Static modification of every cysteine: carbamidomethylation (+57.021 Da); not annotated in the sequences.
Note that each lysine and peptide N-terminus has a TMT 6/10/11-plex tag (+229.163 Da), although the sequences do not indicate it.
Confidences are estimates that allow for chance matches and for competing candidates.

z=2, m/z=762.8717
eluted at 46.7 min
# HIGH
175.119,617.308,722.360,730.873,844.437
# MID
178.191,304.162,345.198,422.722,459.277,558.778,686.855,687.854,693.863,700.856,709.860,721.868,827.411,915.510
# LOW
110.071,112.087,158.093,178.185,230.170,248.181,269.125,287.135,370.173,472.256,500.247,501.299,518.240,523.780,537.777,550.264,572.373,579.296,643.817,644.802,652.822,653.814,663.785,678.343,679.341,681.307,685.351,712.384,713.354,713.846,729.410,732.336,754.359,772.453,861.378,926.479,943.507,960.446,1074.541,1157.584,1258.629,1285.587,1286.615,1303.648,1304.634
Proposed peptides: {"DRVEDVMM[+15.9949]ER": "almost certain"}
Chemical formula: C58[13C]4H106N17[15N]O22S2; Precursor mass error: +0.9 ppm; Cleavages seen: 8 of 9; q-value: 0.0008; Residues the ladder does not order: V3-E4
Fragment ions: 730.873: precursor-CH4SO^2+, 617.308: y5-CH4SO, 844.437: b5, 175.119: y1, 422.722: b5^2+, 827.411: b5-NH3, 915.510: a6, 304.162: y2, 345.198: b1, 230.170: whole tag, 960.446: y8-CH4SO, 537.777: b7^2+, 729.410: b4, 754.359: precursor-NH3^2+, 732.336: y6-CH4SO, 926.479: b6-NH3, 472.256: b6^2+, 501.299: b2, 943.507: b6, 1074.541: b7, 500.247: RVED internal, 861.378: y7-CH4SO, 158.093: y1-NH3, 1157.584: b8-CH4SO, 681.307: y5, 572.373: a3, 112.087: Imm-R-NH3, 287.135: y2-NH3, 518.240: y4-CH4SO, 712.384: b4-NH3

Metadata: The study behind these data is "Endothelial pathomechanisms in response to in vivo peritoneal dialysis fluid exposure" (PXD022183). The sample derives from Homo sapiens. The digest was prepared with trypsin. Instrument used: Q Exactive. Fragmentation used: HCD.